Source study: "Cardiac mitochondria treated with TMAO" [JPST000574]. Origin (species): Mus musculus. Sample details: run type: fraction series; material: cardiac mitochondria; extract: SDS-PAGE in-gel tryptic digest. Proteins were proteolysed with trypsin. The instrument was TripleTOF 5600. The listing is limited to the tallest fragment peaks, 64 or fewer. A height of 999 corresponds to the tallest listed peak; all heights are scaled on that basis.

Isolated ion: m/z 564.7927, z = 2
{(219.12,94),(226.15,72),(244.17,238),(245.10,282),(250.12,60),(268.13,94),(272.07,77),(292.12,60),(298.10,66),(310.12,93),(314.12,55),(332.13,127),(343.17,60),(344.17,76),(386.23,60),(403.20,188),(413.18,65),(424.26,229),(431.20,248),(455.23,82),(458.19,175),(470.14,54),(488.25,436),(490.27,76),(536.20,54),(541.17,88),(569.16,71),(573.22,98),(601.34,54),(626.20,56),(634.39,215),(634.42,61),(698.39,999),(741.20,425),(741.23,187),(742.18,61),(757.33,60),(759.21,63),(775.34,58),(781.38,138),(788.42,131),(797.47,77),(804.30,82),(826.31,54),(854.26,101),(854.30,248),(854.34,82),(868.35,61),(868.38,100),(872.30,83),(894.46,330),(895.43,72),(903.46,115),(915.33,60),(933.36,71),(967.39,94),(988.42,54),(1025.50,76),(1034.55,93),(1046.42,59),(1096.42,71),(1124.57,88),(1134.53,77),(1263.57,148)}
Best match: SPM(ox)VPLPM(ox)PK, secure, 99%
Formula: C50H85N11O14S2
Precursor error: -0.9 ppm
Explained intensity: 40%
Order not fixed by the main ion series: S1-M3, P7-M8, P9-K10
Peak annotations:
- y2, 244.17
- y4, 488.25
- y5, 601.34
- y6, 698.39
- y7, 797.47
- b3, 332.13
- b4, 431.20
- y2-H2O, 226.15
- y4-CH4SO, 424.26
- y6-CH4SO, 634.39
- b3-CH4SO, 268.13
- b3-H2O, 314.12
- b4-H2O, 413.18
- a4, 403.20
- internal PM(ox)V, 344.17
- internal PLPM(ox), 455.23